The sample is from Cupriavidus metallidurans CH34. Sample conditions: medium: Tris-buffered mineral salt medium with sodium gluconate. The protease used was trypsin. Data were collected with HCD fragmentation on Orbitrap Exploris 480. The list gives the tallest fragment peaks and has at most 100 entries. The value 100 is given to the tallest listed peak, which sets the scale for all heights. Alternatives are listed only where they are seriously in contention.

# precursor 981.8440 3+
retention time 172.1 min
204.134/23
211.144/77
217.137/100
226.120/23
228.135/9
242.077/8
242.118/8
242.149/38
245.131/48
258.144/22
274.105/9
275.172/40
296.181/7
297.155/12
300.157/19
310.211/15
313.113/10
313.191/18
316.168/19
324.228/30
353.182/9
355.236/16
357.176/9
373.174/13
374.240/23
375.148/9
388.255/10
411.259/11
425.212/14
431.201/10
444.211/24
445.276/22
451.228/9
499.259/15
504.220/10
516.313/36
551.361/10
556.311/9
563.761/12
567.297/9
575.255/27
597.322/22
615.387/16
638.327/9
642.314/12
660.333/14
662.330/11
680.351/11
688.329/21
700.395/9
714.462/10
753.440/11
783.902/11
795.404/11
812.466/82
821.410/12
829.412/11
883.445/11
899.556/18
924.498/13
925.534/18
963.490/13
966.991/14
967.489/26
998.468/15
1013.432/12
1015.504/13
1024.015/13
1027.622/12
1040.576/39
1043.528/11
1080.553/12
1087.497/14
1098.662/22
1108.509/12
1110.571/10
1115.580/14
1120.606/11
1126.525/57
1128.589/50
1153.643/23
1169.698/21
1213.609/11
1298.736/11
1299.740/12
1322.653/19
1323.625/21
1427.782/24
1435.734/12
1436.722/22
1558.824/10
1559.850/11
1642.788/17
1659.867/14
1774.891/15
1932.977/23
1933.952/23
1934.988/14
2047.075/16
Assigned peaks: 204.134 y2, 217.137 a2, 228.135 int VAG, 242.149 int VAA, 245.131 b2, 258.144 y3-NH3, 274.105 int ADS, 275.172 y3, 300.157 int LAD, 316.168 b3, 324.228 int LPI, 373.174 int DSGL, 374.240 y4, 375.148 int SADT, 411.259 int PIIS, 431.201 b4, 445.276 y5, 516.313 y6, 575.255 b6, 597.322 int PIISAD, 615.387 y7, 660.333 a7, 688.329 b7, 714.462 y8, 899.556 y9, 966.991 y19++, 967.489 y19++ 13C, 1027.622 y10, 1098.662 y11, 1128.589 y22++, 1169.698 y12, 1298.736 y13, 1299.740 y13 13C, 1427.782 y14, 1558.824 y15, 1659.867 y16, 1774.891 y17, 1932.977 y19
Match: MLADSGLPIISADTMEEAAQK[+57.0215]VVAAVAGK
Certainty: probable, 90%
Chemical formula: C126H215N33O43S2
Share of listed intensity explained: 46%
Bond coverage: 22 of 28
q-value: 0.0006
Protein match: Succinate--CoA ligase [ADP-forming] subunit beta (sucC, Q1LR71)
Precursor neutral mass: 2942.510 Da